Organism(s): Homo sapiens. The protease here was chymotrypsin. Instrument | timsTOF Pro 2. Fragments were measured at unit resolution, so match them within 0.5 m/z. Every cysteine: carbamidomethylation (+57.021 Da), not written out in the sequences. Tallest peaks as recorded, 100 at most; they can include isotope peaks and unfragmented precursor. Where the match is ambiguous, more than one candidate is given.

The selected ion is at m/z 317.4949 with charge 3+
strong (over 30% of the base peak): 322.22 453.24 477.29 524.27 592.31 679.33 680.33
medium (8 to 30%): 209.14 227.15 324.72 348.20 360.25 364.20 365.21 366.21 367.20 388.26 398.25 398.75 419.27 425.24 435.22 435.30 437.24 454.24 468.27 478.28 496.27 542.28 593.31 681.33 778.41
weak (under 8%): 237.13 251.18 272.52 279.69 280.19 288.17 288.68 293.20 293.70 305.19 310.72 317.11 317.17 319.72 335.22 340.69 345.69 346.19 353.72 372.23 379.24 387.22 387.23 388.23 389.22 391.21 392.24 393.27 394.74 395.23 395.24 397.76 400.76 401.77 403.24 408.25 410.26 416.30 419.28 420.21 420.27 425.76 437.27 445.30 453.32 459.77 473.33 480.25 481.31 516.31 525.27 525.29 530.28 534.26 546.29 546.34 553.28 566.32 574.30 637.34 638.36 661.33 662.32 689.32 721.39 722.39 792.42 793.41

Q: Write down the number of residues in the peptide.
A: 9 amino acid residues.

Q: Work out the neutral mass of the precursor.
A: Taking the proton mass 1.00728 off the m/z and then multiplying by 3 gives 949.463 Da.

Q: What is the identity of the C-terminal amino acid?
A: H, that is, histidine.

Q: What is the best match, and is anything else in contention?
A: SALSDLHAH, probability 99%

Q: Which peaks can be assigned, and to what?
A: 227.15 is y2, 364.20 is y3, 477.29 is y4, 592.31 is y5, 679.33 is y6, 792.42 is y7, 398.25 is b8++, 209.14 is y2-H2O, 478.28 is y4 M+1, 680.33 is y6 M+1

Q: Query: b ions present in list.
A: b8.

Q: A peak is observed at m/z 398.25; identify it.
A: You are looking at b8++ at m/z 398.25, which corresponds to the first 8 residues (SALSDLHA), charge 2+.